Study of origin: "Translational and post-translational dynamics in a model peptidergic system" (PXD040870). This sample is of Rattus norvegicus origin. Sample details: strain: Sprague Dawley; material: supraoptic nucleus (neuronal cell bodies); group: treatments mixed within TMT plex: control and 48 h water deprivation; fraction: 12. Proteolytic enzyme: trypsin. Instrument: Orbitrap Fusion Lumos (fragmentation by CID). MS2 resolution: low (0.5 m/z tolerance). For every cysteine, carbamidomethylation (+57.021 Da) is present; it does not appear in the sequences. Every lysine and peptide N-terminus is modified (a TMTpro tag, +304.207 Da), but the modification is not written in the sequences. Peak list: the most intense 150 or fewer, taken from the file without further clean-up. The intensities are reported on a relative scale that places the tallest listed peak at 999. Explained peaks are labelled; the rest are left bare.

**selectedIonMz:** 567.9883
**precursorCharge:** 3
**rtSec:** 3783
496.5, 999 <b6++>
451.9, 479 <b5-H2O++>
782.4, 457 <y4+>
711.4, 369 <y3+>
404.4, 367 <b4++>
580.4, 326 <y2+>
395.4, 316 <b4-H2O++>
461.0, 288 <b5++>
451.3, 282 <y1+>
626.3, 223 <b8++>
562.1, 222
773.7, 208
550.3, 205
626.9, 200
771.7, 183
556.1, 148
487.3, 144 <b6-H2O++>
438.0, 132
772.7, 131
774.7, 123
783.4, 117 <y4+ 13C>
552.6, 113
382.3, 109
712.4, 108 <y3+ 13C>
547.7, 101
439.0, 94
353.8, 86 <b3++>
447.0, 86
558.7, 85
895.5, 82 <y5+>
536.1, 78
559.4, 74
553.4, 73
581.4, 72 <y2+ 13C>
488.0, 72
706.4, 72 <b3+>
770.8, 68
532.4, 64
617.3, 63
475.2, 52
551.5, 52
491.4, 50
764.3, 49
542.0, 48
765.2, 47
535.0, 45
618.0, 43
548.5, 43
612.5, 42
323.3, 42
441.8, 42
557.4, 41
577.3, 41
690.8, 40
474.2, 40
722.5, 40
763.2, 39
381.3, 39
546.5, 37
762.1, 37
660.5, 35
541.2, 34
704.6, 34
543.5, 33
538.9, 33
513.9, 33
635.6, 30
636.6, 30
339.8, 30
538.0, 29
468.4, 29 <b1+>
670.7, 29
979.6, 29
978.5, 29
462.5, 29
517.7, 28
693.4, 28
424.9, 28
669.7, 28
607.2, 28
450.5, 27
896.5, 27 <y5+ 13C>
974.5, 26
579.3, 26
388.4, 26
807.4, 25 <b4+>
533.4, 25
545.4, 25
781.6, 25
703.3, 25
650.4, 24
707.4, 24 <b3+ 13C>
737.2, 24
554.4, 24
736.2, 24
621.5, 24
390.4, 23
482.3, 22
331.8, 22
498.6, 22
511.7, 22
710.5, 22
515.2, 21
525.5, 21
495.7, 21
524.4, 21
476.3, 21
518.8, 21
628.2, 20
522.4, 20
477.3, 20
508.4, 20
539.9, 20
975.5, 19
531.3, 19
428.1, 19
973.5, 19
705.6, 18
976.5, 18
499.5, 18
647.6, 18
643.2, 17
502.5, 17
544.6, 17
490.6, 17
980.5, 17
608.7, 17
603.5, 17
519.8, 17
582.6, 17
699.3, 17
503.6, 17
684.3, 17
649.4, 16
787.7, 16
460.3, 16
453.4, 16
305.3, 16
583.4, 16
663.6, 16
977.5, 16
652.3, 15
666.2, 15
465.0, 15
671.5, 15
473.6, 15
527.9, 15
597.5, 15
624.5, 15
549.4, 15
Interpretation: YTHTIAMEK
How sure: 99%
Modifications: only the fixed ones; Chemical formula: C64[13C]14H126N14[15N]4O21S; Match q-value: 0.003; Neutral mass: 1700.943 Da; Residues whose order the peaks leave open: T2-H3